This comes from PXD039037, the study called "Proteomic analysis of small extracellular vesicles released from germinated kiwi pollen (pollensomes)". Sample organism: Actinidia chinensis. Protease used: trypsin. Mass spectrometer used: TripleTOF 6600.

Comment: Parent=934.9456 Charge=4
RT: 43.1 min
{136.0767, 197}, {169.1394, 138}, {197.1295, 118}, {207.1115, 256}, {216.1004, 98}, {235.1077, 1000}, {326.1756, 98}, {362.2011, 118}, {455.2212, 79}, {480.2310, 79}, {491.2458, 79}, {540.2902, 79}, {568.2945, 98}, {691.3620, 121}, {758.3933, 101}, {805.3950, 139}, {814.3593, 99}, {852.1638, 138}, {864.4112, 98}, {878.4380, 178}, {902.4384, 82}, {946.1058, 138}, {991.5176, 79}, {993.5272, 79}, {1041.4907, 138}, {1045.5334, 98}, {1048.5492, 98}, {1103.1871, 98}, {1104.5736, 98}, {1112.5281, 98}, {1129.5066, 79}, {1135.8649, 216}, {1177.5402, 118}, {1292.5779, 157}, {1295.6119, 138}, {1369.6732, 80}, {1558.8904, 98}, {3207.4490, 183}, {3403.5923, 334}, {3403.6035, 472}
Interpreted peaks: y4 at 362.2011, y5 at 491.2458, y7 at 691.3620, y8 at 805.3950, y12 at 1292.5779, y23++ at 1295.6119, y24+++ at 902.4384, y25+++ at 946.1058, y28 at 3207.4490, y30 at 3403.5923, b2 at 235.1077, b10-H2O at 1129.5066, a2 at 207.1115, internal VP at 197.1295, internal PVEEL at 568.2945, immonium Y at 136.0767
Ranking:
1. AYVPVEELMDGEEVDRWAELLDEDKNSIEAGSK (prob. 0.90)
Error: +1.9 ppm; Share of listed intensity explained: 52%; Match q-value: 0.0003; Protein's organism: Actinidia chinensis; Observed mass: 3735.753 Da